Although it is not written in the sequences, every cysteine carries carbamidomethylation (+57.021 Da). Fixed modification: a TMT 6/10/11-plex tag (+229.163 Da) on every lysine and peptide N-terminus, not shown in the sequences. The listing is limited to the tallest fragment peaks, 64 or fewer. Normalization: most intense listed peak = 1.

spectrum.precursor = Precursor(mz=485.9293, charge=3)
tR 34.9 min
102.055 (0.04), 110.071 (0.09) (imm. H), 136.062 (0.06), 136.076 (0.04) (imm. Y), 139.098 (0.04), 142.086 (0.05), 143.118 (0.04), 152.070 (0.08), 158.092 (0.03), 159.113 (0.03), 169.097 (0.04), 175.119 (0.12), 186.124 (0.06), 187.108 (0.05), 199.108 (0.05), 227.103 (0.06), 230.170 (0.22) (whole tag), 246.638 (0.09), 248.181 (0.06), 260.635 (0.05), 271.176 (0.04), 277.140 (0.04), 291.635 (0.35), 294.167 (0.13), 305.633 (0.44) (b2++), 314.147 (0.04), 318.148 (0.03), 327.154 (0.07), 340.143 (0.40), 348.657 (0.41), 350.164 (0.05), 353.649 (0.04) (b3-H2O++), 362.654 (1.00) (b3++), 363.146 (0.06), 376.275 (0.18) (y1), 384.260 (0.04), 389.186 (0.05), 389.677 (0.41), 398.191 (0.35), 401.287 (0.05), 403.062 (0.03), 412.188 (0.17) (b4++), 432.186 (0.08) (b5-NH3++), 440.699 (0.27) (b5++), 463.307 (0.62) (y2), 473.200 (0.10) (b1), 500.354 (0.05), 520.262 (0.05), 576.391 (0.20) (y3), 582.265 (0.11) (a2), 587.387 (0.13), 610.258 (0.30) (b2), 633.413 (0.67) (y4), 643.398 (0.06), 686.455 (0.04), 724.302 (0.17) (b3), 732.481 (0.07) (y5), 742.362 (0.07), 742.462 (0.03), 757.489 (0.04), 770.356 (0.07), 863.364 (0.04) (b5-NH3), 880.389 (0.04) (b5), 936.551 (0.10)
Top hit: Y(ph)HNVGLSK (prob. 0.99)
Mods: phosphorylation on Y1
Molecular formula: C57[13C]8H105N14[15N]2O19P
Theoretical neutral mass: 1454.7689 Da
Explained intensity: 54%
Protein: Heterogeneous nuclear ribonucleoprotein D0 (HNRNPD, Q14103)
Order taken from the database: none

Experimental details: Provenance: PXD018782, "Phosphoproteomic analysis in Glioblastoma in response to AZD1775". organism=Homo sapiens. Conditions of this sample: strain: patient-derived xenograft line GBM84; material: glioblastoma xenograft tumour tissue; health: glioblastoma; method: TMT10plex labelling. Peptides were produced with trypsin as the protease. Fragmentation | HCD.